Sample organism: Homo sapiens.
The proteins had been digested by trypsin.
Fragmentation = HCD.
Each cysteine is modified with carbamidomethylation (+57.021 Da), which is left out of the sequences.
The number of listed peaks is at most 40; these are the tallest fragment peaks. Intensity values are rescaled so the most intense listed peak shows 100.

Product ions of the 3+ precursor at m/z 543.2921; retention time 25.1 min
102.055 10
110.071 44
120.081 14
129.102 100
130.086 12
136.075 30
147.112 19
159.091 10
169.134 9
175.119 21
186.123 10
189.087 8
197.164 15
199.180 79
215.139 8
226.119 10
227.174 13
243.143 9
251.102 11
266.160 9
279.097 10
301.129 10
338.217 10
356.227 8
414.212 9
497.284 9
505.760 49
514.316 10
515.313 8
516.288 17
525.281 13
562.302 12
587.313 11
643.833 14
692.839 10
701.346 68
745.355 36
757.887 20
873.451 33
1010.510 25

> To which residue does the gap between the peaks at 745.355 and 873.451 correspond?
Spacing 128.096 -> lysine (K), residue mass 128.095.

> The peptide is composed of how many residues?
The peptide is 13 residues long.

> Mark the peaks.
110.071  imm(H)
136.075  imm(Y)
175.119  y1
199.180  a2
227.174  b2
243.143  int. KN
251.102  int. DY-CO
266.160  int. HK
279.097  int. DY
414.212  int. YIH
505.760  y8++
516.288  y4
562.302  y9++
643.833  y10++
692.839  y11-NH3++
701.346  y11++
745.355  y6
757.887  y12++
873.451  y7
1010.510  y8

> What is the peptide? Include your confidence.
{"LIDYIHKNDNVQR": "secure, 99%"}

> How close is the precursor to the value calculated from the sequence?
The deviation from the calculated m/z of 543.2899 is +4.1 ppm.

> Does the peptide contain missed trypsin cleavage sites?
The peptide has 1, after K7.